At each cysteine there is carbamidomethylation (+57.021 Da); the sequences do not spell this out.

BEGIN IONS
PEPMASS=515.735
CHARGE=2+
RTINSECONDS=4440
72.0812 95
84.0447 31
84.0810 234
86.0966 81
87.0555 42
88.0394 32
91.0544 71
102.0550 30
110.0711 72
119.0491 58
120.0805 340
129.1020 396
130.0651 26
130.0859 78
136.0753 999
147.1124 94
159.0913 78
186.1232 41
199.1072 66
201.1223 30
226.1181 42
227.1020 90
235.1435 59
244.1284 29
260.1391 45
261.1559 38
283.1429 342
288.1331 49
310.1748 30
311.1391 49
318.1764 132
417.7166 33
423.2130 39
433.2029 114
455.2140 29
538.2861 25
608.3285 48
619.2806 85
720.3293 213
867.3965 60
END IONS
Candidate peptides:
1. YFTWDGNK: 0.99
PTMs: none
Intensity explained: 78%
Backbone bonds with an ion: 7 of 7
Residues the ladder does not order: none
Peak labels: 84.0810 [immonium K-NH3] | 87.0555 [immonium N] | 88.0394 [immonium D] | 120.0805 [immonium F] | 129.1020 [y1-H2O] | 130.0859 [y1-NH3] | 136.0753 [immonium Y] | 147.1124 [y1] | 159.0913 [immonium W] | 244.1284 [y2-NH3] | 260.1391 [int(TW-CO)] | 261.1559 [y2] | 283.1429 [a2] | 288.1331 [int(TW)] | 311.1391 [b2] | 318.1764 [y3] | 433.2029 [y4] | 619.2806 [y5] | 720.3293 [y6] | 867.3965 [y7]

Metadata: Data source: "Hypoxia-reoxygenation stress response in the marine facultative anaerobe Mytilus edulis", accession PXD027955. organism=Mytilus edulis. Experimental condition: material: digestive gland mitochondria; extract: phosphoprotein enrichment; treatment: normoxic control. Protease for the digest: trypsin. Run on Q Exactive.